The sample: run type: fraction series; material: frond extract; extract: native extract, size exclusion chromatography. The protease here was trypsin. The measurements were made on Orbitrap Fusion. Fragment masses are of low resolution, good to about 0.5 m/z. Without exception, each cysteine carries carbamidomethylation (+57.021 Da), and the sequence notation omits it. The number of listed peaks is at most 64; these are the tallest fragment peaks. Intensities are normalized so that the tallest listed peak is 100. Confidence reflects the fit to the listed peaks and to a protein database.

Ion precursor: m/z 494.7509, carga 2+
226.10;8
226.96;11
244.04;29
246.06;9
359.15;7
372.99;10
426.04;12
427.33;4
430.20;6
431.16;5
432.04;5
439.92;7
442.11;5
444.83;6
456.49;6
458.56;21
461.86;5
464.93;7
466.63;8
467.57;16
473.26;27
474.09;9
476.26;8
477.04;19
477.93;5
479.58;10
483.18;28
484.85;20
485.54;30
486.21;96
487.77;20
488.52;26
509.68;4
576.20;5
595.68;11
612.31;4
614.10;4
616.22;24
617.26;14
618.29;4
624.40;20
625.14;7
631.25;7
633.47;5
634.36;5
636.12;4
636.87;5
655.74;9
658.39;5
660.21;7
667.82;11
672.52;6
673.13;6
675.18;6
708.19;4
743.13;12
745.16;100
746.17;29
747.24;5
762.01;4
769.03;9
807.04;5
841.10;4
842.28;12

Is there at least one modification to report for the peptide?
No.

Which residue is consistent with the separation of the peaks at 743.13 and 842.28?
The spacing of 99.15 matches valine (V), whose residue mass is 99.07.

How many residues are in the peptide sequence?
Peptide length = 9 residues.

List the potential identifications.
DQEDAAIVK
Confidence in the match: 99%

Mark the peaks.
226.10 = b2-H2O, 226.96 = b2-NH3, 244.04 = b2, 246.06 = y2, 359.15 = y3, 372.99 = b3, 430.20 = y4, 485.54 = p-H2O++, 616.22 = y6, 743.13 = b7, 745.16 = y7, 746.17 = y7 isotope, 842.28 = b8

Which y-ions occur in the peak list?
y2, y3, y4, y6 and y7.

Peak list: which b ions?
b2, b3, b7 and b8.